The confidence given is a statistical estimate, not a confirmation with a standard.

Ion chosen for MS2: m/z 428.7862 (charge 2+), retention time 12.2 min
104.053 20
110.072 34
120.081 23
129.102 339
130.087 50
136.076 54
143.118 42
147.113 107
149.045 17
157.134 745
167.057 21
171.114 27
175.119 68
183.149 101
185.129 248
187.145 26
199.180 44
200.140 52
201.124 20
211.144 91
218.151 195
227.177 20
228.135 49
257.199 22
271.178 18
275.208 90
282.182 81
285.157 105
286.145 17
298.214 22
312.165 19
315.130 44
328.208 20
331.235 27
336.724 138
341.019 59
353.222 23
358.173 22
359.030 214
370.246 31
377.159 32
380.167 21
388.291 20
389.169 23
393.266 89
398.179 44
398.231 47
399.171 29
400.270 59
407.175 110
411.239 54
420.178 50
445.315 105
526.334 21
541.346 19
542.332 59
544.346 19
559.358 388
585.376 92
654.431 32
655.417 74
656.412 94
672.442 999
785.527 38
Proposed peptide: AIINGLKK (prob. 99%)
Modified residues: none
Theoretical neutral mass: 855.5542 Da
Error: +4.3 ppm
Cleavages seen: 7 of 7
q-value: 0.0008
From protein: Fibrillarin-like rRNA/tRNA 2'-O-methyltransferase (flpA, Q6LZM7)
Protein positions: 62-69
Residues whose order the peaks leave open: none
Labelled peaks: 129.102 [y1-H2O] | 130.087 [y1-NH3] | 143.118 [internal GL-CO] | 147.113 [y1] | 157.134 [a2] | 171.114 [internal GL] | 185.129 [b2] | 199.180 [internal II-CO] | 200.140 [internal IN-CO] | 227.177 [internal II] | 228.135 [internal IN] | 257.199 [y2-H2O] | 275.208 [y2] | 285.157 [internal ING] | 298.214 [b3] | 328.208 [y6-NH3^2] | 336.724 [y6^2] | 388.291 [y3] | 393.266 [y7^2] | 445.315 [y4] | 542.332 [y5-NH3] | 559.358 [y5] | 655.417 [y6-NH3] | 672.442 [y6] | 785.527 [y7]

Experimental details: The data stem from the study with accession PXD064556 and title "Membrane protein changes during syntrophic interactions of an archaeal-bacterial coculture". Organisms in this study: Nitratidesulfovibrio vulgaris str. Hildenborough and Methanococcus maripaludis S2. Sample details: treatment: monoculture; material: whole cells; medium: CCMA medium, anaerobic, 37 °C; time: stationary phase. For digestion, trypsin was used. Instrument used: Orbitrap Exploris 480. Fragmentation used: HCD.